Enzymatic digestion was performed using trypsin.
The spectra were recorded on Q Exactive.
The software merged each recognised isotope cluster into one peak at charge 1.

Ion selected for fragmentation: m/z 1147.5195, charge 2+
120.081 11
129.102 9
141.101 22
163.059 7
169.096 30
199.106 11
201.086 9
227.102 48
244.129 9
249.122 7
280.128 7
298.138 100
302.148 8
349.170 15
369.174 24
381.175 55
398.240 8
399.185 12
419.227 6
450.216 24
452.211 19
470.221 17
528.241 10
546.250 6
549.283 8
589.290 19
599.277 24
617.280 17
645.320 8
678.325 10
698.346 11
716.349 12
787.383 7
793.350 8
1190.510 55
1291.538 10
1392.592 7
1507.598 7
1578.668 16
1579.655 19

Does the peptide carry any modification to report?
No, there is none to report.

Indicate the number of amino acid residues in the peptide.
Residue count: 22.

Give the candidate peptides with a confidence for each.
APEATFVADTTPNDADEVTSDK 99%

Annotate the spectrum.
- 298.138: b(3)
- 1190.510: y(11)
- 227.102: int PE
- 169.096: b(2)
- 599.277: b(6)-H2O
- 369.174: b(4)
- 450.216: y(4)
- 141.101: a(2)
- 452.211: b(5)-H2O
- 470.221: b(5)
- 1578.668: y(15)
- 349.170: y(3)
- 399.185: int PEAT
- 716.349: b(7)
- 199.106: int TP
- 698.346: b(7)-H2O
- 120.081: imm. F
- 678.325: y(6)
- 129.102: y(1)-H2O
- 244.129: y(2)-H2O
- 201.086: int EA
- 549.283: y(5)
- 645.320: int PEATFV
- 793.350: y(7)
- 280.128: b(3)-H2O
- 1392.592: y(13)
- 249.122: int TF
- 419.227: int ATFV
- 546.250: int PEATF

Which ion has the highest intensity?
At m/z 298.138 the ion is b(3), which denotes the first 3 residues (APE), charge 1+.